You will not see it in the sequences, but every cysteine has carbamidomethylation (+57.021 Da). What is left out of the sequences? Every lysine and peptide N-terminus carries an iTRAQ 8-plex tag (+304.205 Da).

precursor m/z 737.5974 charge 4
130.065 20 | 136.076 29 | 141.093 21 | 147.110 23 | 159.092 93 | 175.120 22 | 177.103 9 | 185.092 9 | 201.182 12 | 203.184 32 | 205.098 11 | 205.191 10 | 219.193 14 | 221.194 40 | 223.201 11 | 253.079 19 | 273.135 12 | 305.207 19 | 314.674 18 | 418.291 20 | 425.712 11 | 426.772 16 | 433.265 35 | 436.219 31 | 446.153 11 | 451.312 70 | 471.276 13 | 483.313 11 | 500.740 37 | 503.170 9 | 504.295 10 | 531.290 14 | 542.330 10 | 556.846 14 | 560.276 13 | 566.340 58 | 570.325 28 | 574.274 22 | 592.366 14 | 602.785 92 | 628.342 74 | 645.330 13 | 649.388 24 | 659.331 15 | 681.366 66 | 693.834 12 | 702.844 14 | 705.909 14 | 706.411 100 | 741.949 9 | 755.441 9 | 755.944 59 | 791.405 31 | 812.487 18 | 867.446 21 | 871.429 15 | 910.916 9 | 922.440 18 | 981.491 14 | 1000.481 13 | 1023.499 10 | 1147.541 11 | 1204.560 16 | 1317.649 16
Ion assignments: 159.09 = Imm-W; 425.71 = y4-17^2; 433.27 = b1; 436.22 = b4^2; 451.31 = y1; 500.74 = b5^2; 542.33 = a2; 566.34 = y2; 570.33 = b2; 574.27 = b6^2; 602.79 = b7^2; 659.33 = b8^2; 681.37 = y3; 693.83 = b9-18^2; 702.84 = b9^2; 867.45 = y4; 871.43 = b4; 981.49 = y5; 1000.48 = b5; 1147.54 = b6; 1204.56 = b7; 1317.65 = b8
ID: QHWDEFGISN(deam)GADGFNWDDK
Conf.: medium
Other contenders: QHWDEFGISNGADGFNWDDK at M+1, very low
Either deamidation, or the instrument picked a heavier isotope.
Source protein: cellulase (C7M84_008221, A0A3R7MDC4)
Protein positions: 174-193
Organism: Penaeus vannamei
Precursor neutral mass: 2946.360 Da

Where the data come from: The biological source of the sample is Penaeus vannamei. Sample conditions: material: hepatopancreas; treatment: white spot syndrome virus infection; time: 12 h post infection. Proteins were subjected to digestion with trypsin. Analysis was carried out on Q Exactive HF.